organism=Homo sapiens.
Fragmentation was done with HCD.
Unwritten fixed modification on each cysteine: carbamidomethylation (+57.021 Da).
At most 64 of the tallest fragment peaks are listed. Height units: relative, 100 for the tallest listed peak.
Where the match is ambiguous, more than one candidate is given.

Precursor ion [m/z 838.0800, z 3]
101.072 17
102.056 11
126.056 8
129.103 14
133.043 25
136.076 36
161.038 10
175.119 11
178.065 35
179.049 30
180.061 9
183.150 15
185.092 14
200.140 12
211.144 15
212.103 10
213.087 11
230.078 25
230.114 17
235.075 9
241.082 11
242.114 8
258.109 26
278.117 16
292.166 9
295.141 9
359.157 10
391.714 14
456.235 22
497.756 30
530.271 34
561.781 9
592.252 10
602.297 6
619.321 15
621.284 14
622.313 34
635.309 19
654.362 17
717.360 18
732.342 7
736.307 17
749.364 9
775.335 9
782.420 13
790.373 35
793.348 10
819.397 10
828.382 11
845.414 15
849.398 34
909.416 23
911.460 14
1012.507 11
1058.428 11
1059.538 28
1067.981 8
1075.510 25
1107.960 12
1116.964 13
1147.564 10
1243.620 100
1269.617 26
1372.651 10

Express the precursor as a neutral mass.
2511.218 Da; that is (m/z − 1.00728) times 3.

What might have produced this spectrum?
PPPPPPAQETQEPSPILDSEETR (confidence 0.99)

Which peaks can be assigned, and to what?
imm(Q) = 101.072; imm(E) = 102.056; y1 = 175.119; b3 = 292.166; internal QET = 359.157; y9++ = 530.271; y5 = 621.284; y11++ = 622.313; b7 = 654.362; y6 = 736.307; b8 = 782.420; y7 = 849.398; b9 = 911.460; b10 = 1012.507; y9 = 1059.538; y11 = 1243.620; b12 = 1269.617; y12 = 1372.651

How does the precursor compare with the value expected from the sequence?
m/z calculated: 838.0782. Resulting error: +2.1 ppm.

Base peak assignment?
You are looking at y11 at m/z 1243.620, which corresponds to the last 11 residues (PSPILDSEETR), charge 1+.